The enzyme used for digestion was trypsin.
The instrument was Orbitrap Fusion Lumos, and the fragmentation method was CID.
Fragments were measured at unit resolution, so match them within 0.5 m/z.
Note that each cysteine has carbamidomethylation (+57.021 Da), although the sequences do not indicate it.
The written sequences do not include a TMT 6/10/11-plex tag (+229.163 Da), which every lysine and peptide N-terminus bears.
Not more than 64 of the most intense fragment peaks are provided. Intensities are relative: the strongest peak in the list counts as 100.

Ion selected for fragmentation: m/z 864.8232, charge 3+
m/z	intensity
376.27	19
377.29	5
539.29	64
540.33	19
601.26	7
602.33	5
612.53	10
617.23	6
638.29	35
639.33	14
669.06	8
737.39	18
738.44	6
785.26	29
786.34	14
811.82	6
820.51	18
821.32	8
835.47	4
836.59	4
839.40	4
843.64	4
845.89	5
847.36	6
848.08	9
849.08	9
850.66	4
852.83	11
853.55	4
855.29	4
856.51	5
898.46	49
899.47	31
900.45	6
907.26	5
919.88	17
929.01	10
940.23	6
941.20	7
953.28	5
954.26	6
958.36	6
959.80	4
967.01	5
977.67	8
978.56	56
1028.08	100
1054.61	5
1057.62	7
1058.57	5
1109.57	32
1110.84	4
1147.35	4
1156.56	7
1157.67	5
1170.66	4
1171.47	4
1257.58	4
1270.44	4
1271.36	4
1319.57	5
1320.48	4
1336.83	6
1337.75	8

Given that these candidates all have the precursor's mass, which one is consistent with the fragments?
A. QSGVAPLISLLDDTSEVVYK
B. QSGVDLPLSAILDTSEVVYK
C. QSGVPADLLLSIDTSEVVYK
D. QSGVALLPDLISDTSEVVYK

The answer is QSGVALLPDLISDTSEVVYK, option D.

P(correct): 0.99
Annotation: 376.27 y1 +K, 539.29 y2 +Y, 638.29 y3 +V, 737.39 y4 +V, 1054.61 y7 +TSE, 848.08 y13++, 601.26 b4, 785.26 b6 +AL, 898.46 b7 +L, 612.53 b10++ +PDL, 1336.83 b11 +I, 669.06 b11++, 820.51 b14++ +SDT, 919.88 b16-H2O++ or b16-NH3++, 377.29 y1 13C, 540.33 y2 13C, 639.33 y3 13C, 738.44 y4 13C, 786.34 b6 13C, 899.47 b7 13C